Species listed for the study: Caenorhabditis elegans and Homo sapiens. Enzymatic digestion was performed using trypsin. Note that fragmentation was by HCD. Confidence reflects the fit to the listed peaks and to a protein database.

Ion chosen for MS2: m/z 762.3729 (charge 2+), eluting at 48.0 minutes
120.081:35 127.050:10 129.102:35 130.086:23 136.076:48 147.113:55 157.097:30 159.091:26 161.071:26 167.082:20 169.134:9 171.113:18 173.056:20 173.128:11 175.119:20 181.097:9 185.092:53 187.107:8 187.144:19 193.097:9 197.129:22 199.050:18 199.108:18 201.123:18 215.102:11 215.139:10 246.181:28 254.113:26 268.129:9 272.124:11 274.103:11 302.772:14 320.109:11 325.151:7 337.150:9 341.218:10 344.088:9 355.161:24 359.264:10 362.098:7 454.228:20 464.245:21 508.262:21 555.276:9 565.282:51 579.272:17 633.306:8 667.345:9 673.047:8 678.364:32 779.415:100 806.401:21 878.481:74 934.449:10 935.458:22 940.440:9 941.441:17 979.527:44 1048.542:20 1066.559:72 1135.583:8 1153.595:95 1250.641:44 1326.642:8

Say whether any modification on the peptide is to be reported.
Yes, this peptide has methylthio (MMTS) blocking on C12.

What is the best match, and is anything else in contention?
GDTPSSTVTLGC(+45.99)LVK, confident

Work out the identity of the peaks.
- 129.102: y_1-H2O
- 130.086: y_1-NH3
- 147.113: y_1
- 157.097: int(PS-CO)
- 167.082: int(PS-H2O)
- 171.113: int(LG)
- 173.056: b_2
- 173.128: int(TV-CO)
- 181.097: int(TP-H2O)
- 185.092: int(PS)
- 187.144: int(TL-CO)
- 197.129: int(TL-H2O)
- 199.108: int(TP)
- 201.123: int(TV)
- 215.139: int(TL)
- 246.181: y_2
- 254.113: int(PSS-H2O)
- 272.124: int(PSS)
- 274.103: b_3
- 320.109: int(LGC(+45.99))
- 359.264: y_3
- 508.262: y_4
- 565.282: y_5
- 667.345: y_13-H2O²⁺
- 678.364: y_6
- 779.415: y_7
- 878.481: y_8
- 979.527: y_9
- 1048.542: y_10-H2O
- 1066.559: y_10
- 1135.583: y_11-H2O
- 1153.595: y_11
- 1250.641: y_12

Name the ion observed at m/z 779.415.
mz=779.415; ion=y_7; description=the last 7 residues (TLGCLVK), charge 1+

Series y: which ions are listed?
y1, y2, y3, y4, y5, y6, y7, y8, y9, y10, y11 and y12.

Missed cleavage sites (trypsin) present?
Missed sites: 0.

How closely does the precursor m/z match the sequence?
Error -3.8 ppm vs. calculated m/z 762.3758.